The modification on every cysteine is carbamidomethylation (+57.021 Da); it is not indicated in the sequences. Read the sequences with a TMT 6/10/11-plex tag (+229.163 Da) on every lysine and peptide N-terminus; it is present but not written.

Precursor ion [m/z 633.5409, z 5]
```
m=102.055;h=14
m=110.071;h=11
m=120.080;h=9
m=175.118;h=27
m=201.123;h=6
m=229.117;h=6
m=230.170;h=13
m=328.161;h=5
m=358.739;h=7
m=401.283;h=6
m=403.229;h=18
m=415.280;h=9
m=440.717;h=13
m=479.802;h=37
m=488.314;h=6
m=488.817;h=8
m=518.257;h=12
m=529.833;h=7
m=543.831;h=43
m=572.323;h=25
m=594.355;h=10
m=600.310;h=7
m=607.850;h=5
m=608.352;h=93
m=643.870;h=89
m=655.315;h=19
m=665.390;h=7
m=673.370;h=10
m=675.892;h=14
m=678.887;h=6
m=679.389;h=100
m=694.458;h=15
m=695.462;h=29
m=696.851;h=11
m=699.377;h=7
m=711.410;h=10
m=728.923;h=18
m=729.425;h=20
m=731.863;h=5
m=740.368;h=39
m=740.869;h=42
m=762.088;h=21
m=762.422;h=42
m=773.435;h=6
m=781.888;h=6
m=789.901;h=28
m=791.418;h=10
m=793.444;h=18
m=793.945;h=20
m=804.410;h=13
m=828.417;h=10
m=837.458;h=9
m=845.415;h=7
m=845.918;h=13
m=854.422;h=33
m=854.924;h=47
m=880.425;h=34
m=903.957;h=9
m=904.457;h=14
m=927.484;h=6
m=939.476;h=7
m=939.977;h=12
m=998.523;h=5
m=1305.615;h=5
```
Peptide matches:
- KEIEQEAAVEVSQLRDPQHDLDR	0.99
Modifications: only the fixed ones; Theoretical neutral mass: 3162.6675 Da; Precursor mass error: +0.2 ppm; Intensity explained: 79%; Observed mass: 3162.668 Da
Assigned peaks:
```
m=102.055;h=14 = imm(E)
m=110.071;h=11 = imm(H)
m=120.080;h=9 = none
m=175.118;h=27 = y1
m=201.123;h=6 = internal VE-CO
m=229.117;h=6 = internal VE
m=230.170;h=13 = cleaved tag
m=328.161;h=5 = y5^2
m=358.739;h=7 = b2^2
m=401.283;h=6 = none
m=403.229;h=18 = y3
m=415.280;h=9 = b3^2
m=440.717;h=13 = y7^2
m=479.802;h=37 = b4^2
m=488.314;h=6 = none
m=488.817;h=8 = none
m=518.257;h=12 = y4
m=529.833;h=7 = none
m=543.831;h=43 = b5^2
m=572.323;h=25 = none
m=594.355;h=10 = none
m=600.310;h=7 = none
m=607.850;h=5 = none
m=608.352;h=93 = b6^2
m=643.870;h=89 = b7^2
m=655.315;h=19 = y5
m=665.390;h=7 = none
m=673.370;h=10 = none
m=675.892;h=14 = none
m=678.887;h=6 = none
m=679.389;h=100 = b8^2
m=694.458;h=15 = none
m=695.462;h=29 = none
m=696.851;h=11 = y11^2
m=699.377;h=7 = none
m=711.410;h=10 = none
m=728.923;h=18 = b9^2
m=729.425;h=20 = b9^2 M+1
m=731.863;h=5 = none
m=740.368;h=39 = y12^2
m=740.869;h=42 = y12^2 M+1
m=762.088;h=21 = b16^3
m=762.422;h=42 = b16^3 M+1
m=773.435;h=6 = none
m=781.888;h=6 = none
m=789.901;h=28 = y13^2
m=791.418;h=10 = none
m=793.444;h=18 = b10^2
m=793.945;h=20 = b10^2 M+1
m=804.410;h=13 = none
m=828.417;h=10 = none
m=837.458;h=9 = none
m=845.415;h=7 = y14-H2O^2
m=845.918;h=13 = y14-H2O^2 M+1
m=854.422;h=33 = y14^2
m=854.924;h=47 = y14^2 M+1
m=880.425;h=34 = y7
m=903.957;h=9 = y15^2
m=904.457;h=14 = y15^2 M+1
m=927.484;h=6 = none
m=939.476;h=7 = y16^2
m=939.977;h=12 = y16^2 M+1
m=998.523;h=5 = none
m=1305.615;h=5 = none
```

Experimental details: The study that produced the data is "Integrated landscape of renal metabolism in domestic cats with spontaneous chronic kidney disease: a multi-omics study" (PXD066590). Organism of origin: Felis catus. Sample details: material: kidney cortex. Digest: trypsin. For these measurements the instrument was Orbitrap Fusion Lumos.